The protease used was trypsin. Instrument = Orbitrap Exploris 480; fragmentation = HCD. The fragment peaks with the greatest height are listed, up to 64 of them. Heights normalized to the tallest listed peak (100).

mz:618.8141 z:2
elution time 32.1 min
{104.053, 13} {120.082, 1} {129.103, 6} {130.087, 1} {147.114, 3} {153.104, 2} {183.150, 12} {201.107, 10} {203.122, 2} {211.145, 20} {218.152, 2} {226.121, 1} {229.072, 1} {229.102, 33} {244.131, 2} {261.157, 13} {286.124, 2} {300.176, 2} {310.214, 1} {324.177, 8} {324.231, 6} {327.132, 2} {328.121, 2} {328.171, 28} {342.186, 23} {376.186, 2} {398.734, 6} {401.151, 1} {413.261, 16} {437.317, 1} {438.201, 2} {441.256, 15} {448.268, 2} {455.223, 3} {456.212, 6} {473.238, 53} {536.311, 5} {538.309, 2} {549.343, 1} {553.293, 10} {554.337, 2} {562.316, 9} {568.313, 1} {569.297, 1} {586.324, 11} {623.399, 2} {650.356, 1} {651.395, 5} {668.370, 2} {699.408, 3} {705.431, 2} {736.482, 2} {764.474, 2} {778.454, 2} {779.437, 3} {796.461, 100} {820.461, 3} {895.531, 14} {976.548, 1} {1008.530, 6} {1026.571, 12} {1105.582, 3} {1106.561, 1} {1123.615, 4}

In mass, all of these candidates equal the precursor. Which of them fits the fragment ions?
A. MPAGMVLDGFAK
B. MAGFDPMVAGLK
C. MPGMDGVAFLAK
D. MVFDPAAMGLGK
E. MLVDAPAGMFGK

C: MPGMDGVAFLAK. The b and y ions that match come to 7 for A, 3 for B, 10 for C, 4 for D and 3 for E.

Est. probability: 0.99
Labelled peaks:
  147.114 y1
  218.152 y2
  549.343 y5
  705.431 y7
  820.461 y8
  1008.530 y10
  1105.582 y11
  553.293 y11(2+)
  229.102 b2
  286.124 b3
  129.103 y1-H2O
  130.087 y1-NH3
  201.107 a2
  104.053 imm M
  120.082 imm F
Probable second peptide in the scan: LPMVPLLPDNK [z=2] - b2 211.145, y2 261.157, b3 342.186, y3 376.186, b4 441.256, y4 473.238, b5 538.309, y5 586.324, b6 651.395, y6 699.408, b7 764.474, y7 796.461, y8 895.531, y9 1026.571